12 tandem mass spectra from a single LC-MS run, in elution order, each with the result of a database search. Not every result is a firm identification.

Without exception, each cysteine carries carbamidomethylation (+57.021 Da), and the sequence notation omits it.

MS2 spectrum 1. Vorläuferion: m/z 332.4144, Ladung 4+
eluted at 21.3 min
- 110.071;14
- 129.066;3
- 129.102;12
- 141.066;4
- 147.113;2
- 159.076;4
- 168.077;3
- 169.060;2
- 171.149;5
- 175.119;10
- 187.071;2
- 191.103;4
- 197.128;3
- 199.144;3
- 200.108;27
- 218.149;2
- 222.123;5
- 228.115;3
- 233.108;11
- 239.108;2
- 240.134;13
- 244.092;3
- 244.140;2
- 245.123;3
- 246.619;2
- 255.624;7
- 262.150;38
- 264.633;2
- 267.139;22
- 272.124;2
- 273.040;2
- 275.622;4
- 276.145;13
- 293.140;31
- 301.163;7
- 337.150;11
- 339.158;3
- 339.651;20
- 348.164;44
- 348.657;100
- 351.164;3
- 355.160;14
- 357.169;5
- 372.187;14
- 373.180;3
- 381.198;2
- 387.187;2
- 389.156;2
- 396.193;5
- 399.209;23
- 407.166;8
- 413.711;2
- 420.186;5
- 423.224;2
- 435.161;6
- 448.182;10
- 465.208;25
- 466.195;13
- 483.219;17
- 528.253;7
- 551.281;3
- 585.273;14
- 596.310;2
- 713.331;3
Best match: EKDQLQGEHSR, 99%
Backbone bonds with an ion: 7 of 10; Source protein: Beta-taxilin (TXLNB, Q8N3L3)
What each peak is: y6-NH3^2+ = 348.657; y6-H2O^2+ = 348.164; y2 = 262.150; y5^2+ = 293.140; y3^2+ = 200.108; y3 = 399.209; b4-H2O = 483.219; int. KDQ = 372.187; imm. H = 110.071; y5 = 585.273; b3-H2O = 355.160; b2-H2O = 240.134; y7^3+ = 276.145; y1 = 175.119; y4-H2O^2+ = 255.624; y4 = 528.253; y6^2+ = 357.169; y3-H2O^2+ = 191.103; int. GE-CO = 159.076; int. DQ = 244.092; y2-NH3 = 245.123; y6 = 713.331; int. GE-H2O = 169.060; y7^2+ = 413.711; y3-H2O = 381.198; int. GE = 187.071; y2-H2O = 244.140

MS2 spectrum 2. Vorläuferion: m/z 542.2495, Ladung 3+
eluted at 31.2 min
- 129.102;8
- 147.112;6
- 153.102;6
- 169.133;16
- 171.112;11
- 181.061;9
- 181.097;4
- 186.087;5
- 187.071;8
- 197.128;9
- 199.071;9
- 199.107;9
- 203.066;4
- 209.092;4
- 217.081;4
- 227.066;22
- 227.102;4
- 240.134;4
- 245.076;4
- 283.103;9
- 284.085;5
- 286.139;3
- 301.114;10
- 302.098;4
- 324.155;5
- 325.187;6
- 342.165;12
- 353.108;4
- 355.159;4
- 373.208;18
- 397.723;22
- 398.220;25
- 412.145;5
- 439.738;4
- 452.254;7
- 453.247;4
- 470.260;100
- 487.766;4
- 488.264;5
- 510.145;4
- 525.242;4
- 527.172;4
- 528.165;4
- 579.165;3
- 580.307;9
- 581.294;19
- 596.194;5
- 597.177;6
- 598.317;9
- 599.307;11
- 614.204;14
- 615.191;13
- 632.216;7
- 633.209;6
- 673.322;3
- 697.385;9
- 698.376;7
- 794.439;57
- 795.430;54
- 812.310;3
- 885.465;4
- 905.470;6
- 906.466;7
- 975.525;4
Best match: EDGQDSPTPVQPPEK as its M+1 isotope, 75%; else EDGQDSPTPVQ[+0.9840]PPEK, 10%; else none of these, 15%
Source protein: Beta-taxilin (TXLNB, Q8N3L3)
What each peak is (first sequence): y4 = 470.260; y7 = 794.439; y7^2+ = 397.723; b2-H2O = 227.066; y5-NH3 = 581.294; y3 = 373.208; int. PV-CO = 169.133; b6-H2O = 614.204; b6-NH3 = 615.191; int. PT-CO = 171.112; int. DGQ = 301.114; int. PV = 197.128; int. PT = 199.107; y5 = 598.317; y6 = 697.385; y5-H2O = 580.307; y1-H2O = 129.102; b6 = 632.216; y4-H2O = 452.254; y1 = 147.112; int. PVQ = 325.187; b3-H2O = 284.085; int. PPE = 324.155; y9-NH3^2+ = 488.264; int. GQ = 186.087; b4-H2O = 412.145; b2 = 245.076; int. PE-H2O = 209.092; int. DS = 203.066; int. PT-H2O = 181.097; y9-H2O^2+ = 487.766; b5-H2O = 527.172; a2 = 217.081; b3 = 302.098; int. PE = 227.102; y8-NH3^2+ = 439.738; b8-H2O = 812.310; int. SPT = 286.139

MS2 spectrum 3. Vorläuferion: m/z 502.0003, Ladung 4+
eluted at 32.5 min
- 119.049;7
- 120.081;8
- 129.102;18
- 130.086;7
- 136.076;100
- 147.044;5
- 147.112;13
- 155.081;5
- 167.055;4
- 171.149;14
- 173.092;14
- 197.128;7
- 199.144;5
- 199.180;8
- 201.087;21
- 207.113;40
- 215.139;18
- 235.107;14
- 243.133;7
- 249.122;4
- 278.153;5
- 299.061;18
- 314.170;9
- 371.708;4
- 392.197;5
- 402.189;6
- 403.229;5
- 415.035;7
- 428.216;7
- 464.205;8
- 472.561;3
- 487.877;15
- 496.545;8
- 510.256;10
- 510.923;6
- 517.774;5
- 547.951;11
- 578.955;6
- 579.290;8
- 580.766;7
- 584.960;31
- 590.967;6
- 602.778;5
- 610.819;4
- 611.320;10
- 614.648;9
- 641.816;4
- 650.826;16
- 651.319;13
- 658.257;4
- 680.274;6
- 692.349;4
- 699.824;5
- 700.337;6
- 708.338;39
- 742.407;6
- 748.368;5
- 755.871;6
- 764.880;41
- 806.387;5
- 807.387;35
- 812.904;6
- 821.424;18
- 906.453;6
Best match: YAELLEEHRN[+0.9840]SQKQMK, 45%; else YAELLEEHRNSQKQ[+0.9840]MK, 30%; else YAELLEEHRNSQ[+0.9840]KQMK, 25%
Too few site-determining ions to place the modification firmly.
Source protein: Alpha-taxilin (TXLNA, P40222)
What each peak is (first sequence): imm. Y = 136.076; y12^2+ = 764.880; a2 = 207.113; y11^2+ = 708.338; int. AE = 201.087; int. EL-CO = 215.139; y1-H2O = 129.102; y13^2+ = 821.424; int. AE-CO = 173.092; b2 = 235.107; y1 = 147.112; y13^3+ = 547.951; y12^3+ = 510.256; y15^3+ = 614.648; int. AEL = 314.170; y9^2+ = 579.290; y1-NH3 = 130.086; int. EL = 243.133; y12-H2O^2+ = 755.871; y13-NH3^2+ = 812.904; y14^3+ = 590.967; y11-NH3^2+ = 699.824; y2 = 278.153; y11^3+ = 472.561

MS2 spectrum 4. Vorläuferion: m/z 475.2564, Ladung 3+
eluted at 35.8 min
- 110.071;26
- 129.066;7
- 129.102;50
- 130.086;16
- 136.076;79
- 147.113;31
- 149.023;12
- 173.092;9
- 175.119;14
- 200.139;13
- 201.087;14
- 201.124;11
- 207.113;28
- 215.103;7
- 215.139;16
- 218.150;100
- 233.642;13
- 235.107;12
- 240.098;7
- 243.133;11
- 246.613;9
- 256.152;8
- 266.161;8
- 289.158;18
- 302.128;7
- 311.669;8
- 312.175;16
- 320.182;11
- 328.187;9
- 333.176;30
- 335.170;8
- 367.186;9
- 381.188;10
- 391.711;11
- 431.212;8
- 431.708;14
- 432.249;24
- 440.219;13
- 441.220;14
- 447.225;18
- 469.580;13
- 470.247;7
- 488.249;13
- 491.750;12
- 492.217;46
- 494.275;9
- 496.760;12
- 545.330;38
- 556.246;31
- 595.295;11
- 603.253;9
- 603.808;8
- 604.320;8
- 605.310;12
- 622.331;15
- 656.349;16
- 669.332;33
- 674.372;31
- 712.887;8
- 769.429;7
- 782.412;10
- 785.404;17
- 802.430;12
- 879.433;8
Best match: HKDLQQQ[+0.9840]LVDAK, 98%
Backbone bonds with an ion: 10 of 11; Source protein: Alpha-taxilin (TXLNA, P40222)
What each peak is: y2 = 218.150; y1-H2O = 129.102; y5 = 545.330; y6 = 674.372; y1 = 147.113; y3 = 333.176; imm. H = 110.071; y4 = 432.249; y7-NH3 = 785.404; int. Q[+0.9840]L-CO = 215.139; y1-NH3 = 130.086; b5 = 622.331; b7-NH3^2+ = 431.708; precursor-NH3^3+ = 469.580; b7^2+ = 440.219; y2-H2O = 200.139; b8-NH3^2+ = 488.249; b8^2+ = 496.760; b5-NH3 = 605.310; y7 = 802.430; y2-NH3 = 201.124; int. Q[+0.9840]L = 243.133; b10-NH3^2+ = 595.295; b3 = 381.188; b6-NH3^2+ = 367.186; int. LVD = 328.187; b4 = 494.275; b10^2+ = 603.808; b5^2+ = 311.669; b7 = 879.433; b5-H2O = 604.320; b7-H2O^2+ = 431.212; b2 = 266.161; int. VD = 215.103

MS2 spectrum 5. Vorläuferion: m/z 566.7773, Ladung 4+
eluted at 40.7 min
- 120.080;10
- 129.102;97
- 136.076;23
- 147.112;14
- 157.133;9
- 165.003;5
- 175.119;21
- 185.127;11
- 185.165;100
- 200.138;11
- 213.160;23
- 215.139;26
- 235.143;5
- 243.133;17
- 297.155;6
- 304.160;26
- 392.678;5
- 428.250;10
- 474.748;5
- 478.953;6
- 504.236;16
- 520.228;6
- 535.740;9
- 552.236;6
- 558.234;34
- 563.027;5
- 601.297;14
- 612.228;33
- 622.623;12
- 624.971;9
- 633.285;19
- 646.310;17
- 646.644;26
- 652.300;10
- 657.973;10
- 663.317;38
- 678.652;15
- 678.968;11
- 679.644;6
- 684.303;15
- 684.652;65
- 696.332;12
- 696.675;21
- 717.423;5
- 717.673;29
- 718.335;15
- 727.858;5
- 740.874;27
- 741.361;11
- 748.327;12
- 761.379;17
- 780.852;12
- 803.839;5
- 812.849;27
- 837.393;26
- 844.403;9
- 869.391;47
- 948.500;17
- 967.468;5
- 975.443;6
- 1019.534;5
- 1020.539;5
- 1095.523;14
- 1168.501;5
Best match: LVDAKLEQAQEMM[+15.9949]KEAEER, 65%; else LVDAKLEQAQEM[+15.9949]MKEAEER, 35%
Too few site-determining ions to place the modification firmly.
Source protein: Beta-taxilin (TXLNB, Q8N3L3)
What each peak is (first sequence): a2 = 185.165; y17^3+ = 684.652; y14^2+ = 869.391; y18^3+ = 717.673; y13^2+ = 812.849; y16^3+ isotope = 646.644; int. LE-CO = 215.139; y2 = 304.160; y14-CH4SO^2+ = 837.393; b2 = 213.160; y1 = 175.119; y5 = 633.285; int. LE = 243.133; y16^3+ = 646.310; y6 = 761.379; y4 = 504.236; y11^2+ = 684.303; y13-CH4SO^2+ = 780.852; y15^3+ = 622.623; y12^2+ = 748.327; int. AK = 200.138; y11-CH4SO^2+ = 652.300; int. DAKL = 428.250; y8^2+ = 520.228; y13-H2O^2+ = 803.839; y9 = 1168.501

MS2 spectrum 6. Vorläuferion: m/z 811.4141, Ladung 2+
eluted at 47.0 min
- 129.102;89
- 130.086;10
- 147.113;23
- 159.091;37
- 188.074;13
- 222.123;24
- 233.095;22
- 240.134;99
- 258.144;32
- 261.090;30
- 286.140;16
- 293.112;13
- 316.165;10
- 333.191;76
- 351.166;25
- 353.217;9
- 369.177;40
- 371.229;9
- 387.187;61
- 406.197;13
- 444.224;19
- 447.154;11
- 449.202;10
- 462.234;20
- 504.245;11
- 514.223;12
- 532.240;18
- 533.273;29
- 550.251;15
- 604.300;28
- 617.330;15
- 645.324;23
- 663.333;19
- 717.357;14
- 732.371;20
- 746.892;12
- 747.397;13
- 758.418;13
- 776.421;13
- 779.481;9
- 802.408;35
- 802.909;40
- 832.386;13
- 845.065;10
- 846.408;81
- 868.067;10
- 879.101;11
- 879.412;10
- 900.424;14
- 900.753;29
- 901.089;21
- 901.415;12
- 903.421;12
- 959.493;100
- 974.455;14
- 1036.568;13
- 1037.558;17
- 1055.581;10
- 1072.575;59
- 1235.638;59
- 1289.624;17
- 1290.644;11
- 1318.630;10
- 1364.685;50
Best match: EKEYLLNQAAEWK, 99%
Backbone bonds with an ion: 11 of 12; Source protein: Beta-taxilin (TXLNB, Q8N3L3)
What each peak is: y8 = 959.493; b2-H2O = 240.134; y1-H2O = 129.102; y7 = 846.408; y2 = 333.191; b3 = 387.187; y10 = 1235.638; y9 = 1072.575; y11 = 1364.685; precursor-H2O^2+ isotope = 802.909; b3-H2O = 369.177; imm. W = 159.091; precursor-H2O^2+ = 802.408; b2 = 258.144; y4 = 533.273; y1 = 147.113; b11^2+ = 645.324; y6 = 732.371; y3 = 462.234; y3-H2O = 444.224; b5 = 663.333; b4-H2O = 532.240; b11 = 1289.624; b4 = 550.251; b6 = 776.421; int. EYL = 406.197; int. EY = 293.112; y12^2+ isotope = 747.397; y12^2+ = 746.892; y1-NH3 = 130.086; y2-NH3 = 316.165

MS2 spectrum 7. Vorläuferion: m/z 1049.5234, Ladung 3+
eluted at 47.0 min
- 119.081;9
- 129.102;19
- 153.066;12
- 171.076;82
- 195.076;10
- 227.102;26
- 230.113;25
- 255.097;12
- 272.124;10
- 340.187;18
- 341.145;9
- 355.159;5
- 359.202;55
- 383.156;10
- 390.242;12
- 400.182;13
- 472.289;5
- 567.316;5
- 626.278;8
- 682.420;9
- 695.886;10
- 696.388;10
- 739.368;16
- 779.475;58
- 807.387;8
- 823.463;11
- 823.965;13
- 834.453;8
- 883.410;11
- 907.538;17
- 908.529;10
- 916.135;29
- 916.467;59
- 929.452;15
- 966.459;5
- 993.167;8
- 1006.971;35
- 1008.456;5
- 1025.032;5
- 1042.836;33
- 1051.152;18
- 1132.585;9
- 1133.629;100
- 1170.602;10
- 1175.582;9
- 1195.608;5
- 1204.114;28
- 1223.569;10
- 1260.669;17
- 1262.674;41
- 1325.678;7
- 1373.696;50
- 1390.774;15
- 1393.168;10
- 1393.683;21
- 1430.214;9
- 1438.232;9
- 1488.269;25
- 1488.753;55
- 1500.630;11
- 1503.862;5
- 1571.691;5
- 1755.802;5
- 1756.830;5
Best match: [+42.0106]-ETQPEIGSSQESADAALKEPEQPPLIPSR, 99%
Backbone bonds with an ion: 15 of 28; Source protein: Beta-taxilin (TXLNB, Q8N3L3)
What each peak is: y10 = 1133.629; y26^3+ isotope = 916.467; y7 = 779.475; y3 = 359.202; y26^2+ = 1373.696; y11 = 1262.674; y26^3+ = 916.135; y23^2+ = 1204.114; int. PE = 227.102; int. TQ = 230.113; y28^2+ = 1488.269; int. PEI = 340.187; y8 = 907.538; y24^2+ = 1260.669; y12 = 1390.774; y15^2+ isotope = 823.965; y7^2+ = 390.242; b2-H2O = 255.097; y15^2+ = 823.463; y12^2+ isotope = 696.388; b3-H2O = 383.156; y12^2+ = 695.886; y6 = 682.420; y22^2+ = 1175.582; y10^2+ = 567.316; y13 = 1503.862; int. QPE = 355.159; y4 = 472.289; y23-NH3^2+ = 1195.608

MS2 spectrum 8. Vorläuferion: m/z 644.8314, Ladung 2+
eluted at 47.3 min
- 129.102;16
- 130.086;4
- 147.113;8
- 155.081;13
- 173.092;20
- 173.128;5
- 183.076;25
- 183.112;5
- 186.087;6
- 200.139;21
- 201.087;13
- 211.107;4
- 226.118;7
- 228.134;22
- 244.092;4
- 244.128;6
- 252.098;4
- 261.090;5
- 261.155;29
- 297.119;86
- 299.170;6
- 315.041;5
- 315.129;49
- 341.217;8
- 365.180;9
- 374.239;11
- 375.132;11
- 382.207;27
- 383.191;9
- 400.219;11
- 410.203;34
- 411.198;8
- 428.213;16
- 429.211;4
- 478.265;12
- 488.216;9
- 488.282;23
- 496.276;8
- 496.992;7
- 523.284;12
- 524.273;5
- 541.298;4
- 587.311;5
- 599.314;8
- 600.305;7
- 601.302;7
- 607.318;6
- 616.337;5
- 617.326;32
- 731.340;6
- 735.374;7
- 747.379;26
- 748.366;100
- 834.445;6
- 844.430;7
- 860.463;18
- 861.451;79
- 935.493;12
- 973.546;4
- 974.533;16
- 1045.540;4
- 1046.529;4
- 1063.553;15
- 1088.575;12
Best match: EANLLMQ[+0.9840]NLNK, 90%; else EANLLMQN[+0.9840]LNK, 10%
Too few site-determining ions to place the modification firmly.
Backbone bonds with an ion: 9 of 10; Source protein: Beta-taxilin (TXLNB, Q8N3L3)
What each peak is (first sequence): y6 = 748.366; b3-H2O = 297.119; y7 = 861.451; b3 = 315.129; b4-H2O = 410.203; y5 = 617.326; y2 = 261.155; b2-H2O = 183.076; y4 = 488.282; int. NL = 228.134; int. NL-CO = 200.139; a2 = 173.092; y1-H2O = 129.102; y8 = 974.533; b4 = 428.213; b2 = 201.087; y9 = 1088.575; b5-H2O = 523.284; a4 = 400.219; int. MQ[+0.9840]N = 375.132; y3 = 374.239; int. LMQ[+0.9840]N = 488.216; int. NLL = 341.217; y1 = 147.113; y7-NH3 = 844.430; y6-NH3 = 731.340; int. ANL = 299.170; int. AN = 186.087; y2-NH3 = 244.128; int. MQ[+0.9840] = 261.090; b5-NH3 = 524.273; b5 = 541.298; y1-NH3 = 130.086; int. Q[+0.9840]N = 244.092

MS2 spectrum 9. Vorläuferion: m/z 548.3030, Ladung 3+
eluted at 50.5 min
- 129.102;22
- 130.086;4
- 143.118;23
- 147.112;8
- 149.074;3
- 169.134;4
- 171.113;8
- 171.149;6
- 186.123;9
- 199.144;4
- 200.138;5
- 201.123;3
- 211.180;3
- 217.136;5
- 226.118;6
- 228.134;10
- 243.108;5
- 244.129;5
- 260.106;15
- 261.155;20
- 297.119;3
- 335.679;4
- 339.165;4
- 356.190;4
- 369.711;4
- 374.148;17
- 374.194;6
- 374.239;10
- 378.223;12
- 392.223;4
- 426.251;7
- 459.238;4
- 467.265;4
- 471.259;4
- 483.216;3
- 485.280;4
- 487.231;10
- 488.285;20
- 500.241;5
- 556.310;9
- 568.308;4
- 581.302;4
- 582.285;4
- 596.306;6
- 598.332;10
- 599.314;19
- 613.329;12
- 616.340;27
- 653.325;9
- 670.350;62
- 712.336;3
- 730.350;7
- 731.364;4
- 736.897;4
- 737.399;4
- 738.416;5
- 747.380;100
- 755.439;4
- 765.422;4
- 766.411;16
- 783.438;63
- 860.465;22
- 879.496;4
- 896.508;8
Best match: GLGKEANLLMQNLNK, 99%
Backbone bonds with an ion: 11 of 14; Source protein: Beta-taxilin (TXLNB, Q8N3L3)
What each peak is: y6 = 747.380; b8 = 783.438; b7 = 670.350; y5 = 616.340; a2 = 143.118; y1-H2O = 129.102; y7 = 860.465; y2 = 261.155; y4 = 488.285; y5-NH3 = 599.314; int. MQN = 374.148; b8-NH3 = 766.411; int. MQ = 260.106; int. LMQN = 487.231; b3 = 228.134; y3 = 374.239; b7-NH3 = 653.325; int. GK = 186.123; b6 = 556.310; y1 = 147.112; b2 = 171.113; y6-NH3 = 730.350; y6^2+ = 374.194; a3 = 200.138; int. QN = 243.108; y2-NH3 = 244.129; y1-NH3 = 130.086; y13^2+ isotope = 737.399; b8^2+ = 392.223; b9-NH3 = 879.496; int. QNL = 356.190; b8-H2O = 765.422; y13^2+ = 736.897; y4-NH3 = 471.259; a8 = 755.439; b5-H2O = 467.265; b7^2+ = 335.679

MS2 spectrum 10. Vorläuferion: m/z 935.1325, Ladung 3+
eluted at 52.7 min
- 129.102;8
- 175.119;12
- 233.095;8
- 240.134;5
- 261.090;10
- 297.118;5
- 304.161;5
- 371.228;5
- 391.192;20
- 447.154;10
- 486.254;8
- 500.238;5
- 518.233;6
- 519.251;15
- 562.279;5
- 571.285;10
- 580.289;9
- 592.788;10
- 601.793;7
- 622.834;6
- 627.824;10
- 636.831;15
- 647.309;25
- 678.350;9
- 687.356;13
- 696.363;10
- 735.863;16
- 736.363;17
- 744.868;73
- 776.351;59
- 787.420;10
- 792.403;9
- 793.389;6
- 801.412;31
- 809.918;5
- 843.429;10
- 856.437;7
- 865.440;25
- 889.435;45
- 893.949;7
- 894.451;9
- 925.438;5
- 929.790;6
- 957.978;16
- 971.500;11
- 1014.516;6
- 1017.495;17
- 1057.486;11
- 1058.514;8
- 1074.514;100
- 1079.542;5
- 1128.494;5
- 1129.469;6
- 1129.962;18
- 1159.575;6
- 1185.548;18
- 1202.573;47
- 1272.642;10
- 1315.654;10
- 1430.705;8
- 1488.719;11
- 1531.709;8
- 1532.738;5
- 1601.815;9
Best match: KEITSHFQSTLTDIQGQIEQQSER, 99%
Backbone bonds with an ion: 19 of 23; Source protein: Beta-taxilin (TXLNB, Q8N3L3)
What each peak is: y9 = 1074.514; b13^2+ = 744.868; y6 = 776.351; y10 = 1202.573; y7 = 889.435; b14^2+ = 801.412; y5 = 647.309; b15^2+ = 865.440; y3 = 391.192; y10-NH3 = 1185.548; b13-NH3^2+ = 736.363; y8 = 1017.495; b13-H2O^2+ = 735.863; b17^2+ = 957.978; y4 = 519.251; b11^2+ = 636.831; b12^2+ = 687.356; y1 = 175.119; y9-NH3 = 1057.486; b8 = 971.500; b13 = 1488.719; b7 = 843.429; y11 = 1315.654; b10-H2O^2+ = 571.285; b11-H2O^2+ = 627.824; b6 = 696.363; y10-H2O^2+ = 592.788; b14-H2O^2+ = 792.403; b16^2+ isotope = 894.451; b10^2+ = 580.289; b6-H2O = 678.350; b14 = 1601.815; b9 = 1058.514; b8^2+ = 486.254; b16^2+ = 893.949; y10^2+ = 601.793; b15-H2O^2+ = 856.437; b18^2+ = 1014.516; b10 = 1159.575; y2 = 304.161; b2-H2O = 240.134; b3 = 371.228

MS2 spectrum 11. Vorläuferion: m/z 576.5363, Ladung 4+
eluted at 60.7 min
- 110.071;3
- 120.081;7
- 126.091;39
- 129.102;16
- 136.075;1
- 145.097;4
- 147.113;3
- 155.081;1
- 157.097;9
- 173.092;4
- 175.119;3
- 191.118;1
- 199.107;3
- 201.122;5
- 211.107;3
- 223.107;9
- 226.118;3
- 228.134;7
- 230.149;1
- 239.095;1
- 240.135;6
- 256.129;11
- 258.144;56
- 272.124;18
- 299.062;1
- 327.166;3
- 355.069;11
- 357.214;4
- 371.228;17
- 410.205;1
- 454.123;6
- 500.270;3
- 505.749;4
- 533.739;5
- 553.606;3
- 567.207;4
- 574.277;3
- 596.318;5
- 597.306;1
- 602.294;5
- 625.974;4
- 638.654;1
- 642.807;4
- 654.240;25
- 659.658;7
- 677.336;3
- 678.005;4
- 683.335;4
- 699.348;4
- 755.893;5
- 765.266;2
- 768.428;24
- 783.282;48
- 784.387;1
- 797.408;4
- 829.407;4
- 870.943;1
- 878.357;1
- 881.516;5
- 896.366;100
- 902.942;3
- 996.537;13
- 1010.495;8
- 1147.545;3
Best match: [+43.0058]-N[+0.9840]LATAFMIIHHPESTPHQSK, 90%
Backbone bonds with an ion: 10 of 19; Source protein: Beta-taxilin (TXLNB, Q8N3L3)
What each peak is: b2 = 272.124; y1-H2O = 129.102; y9 = 1010.495; imm. F = 120.081; y5 = 596.318; b16^3+ = 602.294; y13^2+ = 755.893; y12^2+ = 699.348; y18^3+ = 678.005; y9^2+ = 505.749; y11^2+ = 642.807; y3-NH3^2+ = 173.092; y1 = 147.113; b16^2+ = 902.942; y10^2+ = 574.277; imm. H = 110.071; y10 = 1147.545; y7 = 784.387

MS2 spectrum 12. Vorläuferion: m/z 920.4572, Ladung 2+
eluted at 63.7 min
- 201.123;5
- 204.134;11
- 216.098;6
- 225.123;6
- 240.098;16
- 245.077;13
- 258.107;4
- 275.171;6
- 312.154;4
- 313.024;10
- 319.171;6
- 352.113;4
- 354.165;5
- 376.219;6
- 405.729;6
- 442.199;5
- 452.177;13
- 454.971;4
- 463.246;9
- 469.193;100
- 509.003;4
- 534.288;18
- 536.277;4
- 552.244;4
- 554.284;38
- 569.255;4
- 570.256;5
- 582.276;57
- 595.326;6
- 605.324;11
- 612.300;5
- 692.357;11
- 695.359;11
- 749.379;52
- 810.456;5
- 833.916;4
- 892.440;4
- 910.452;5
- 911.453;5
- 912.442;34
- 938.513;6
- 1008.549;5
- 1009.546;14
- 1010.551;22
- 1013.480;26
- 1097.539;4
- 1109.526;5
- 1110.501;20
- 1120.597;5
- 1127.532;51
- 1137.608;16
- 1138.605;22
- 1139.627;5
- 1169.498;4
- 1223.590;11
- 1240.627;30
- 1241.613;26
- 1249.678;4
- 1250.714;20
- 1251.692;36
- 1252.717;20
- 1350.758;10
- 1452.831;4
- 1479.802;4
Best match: Q[+0.9840]LEDIINTYGSAASTAGK, 80%; else QLEDIINTYGSAASTAGK as its M+1 isotope, 10%
The extra dalton could be deamidation or an isotope peak.
Source protein: Beta-taxilin (TXLNB, Q8N3L3)
What each peak is (first sequence): b4-H2O = 469.193; b5-H2O = 582.276; y9 = 749.379; y12 = 1127.532; y10 = 912.442; y11 = 1013.480; y12-NH3 = 1110.501; y6 = 534.288; int. ED = 245.077; y8 = 692.357; y7 = 605.324; b6-H2O = 695.359; y2 = 204.134; y13-NH3 = 1223.590; y5 = 463.246; y3 = 275.171; int. NT = 216.098; y4 = 376.219; b2-H2O = 225.123; b3-H2O = 354.165; y13-NH3^2+ = 612.300; precursor-H2O^2+ = 911.453; y12-H2O = 1109.526; b8-H2O = 910.452

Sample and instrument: Organism: Homo sapiens. Enzymatic digestion was performed using trypsin. Peptides were fragmented with HCD.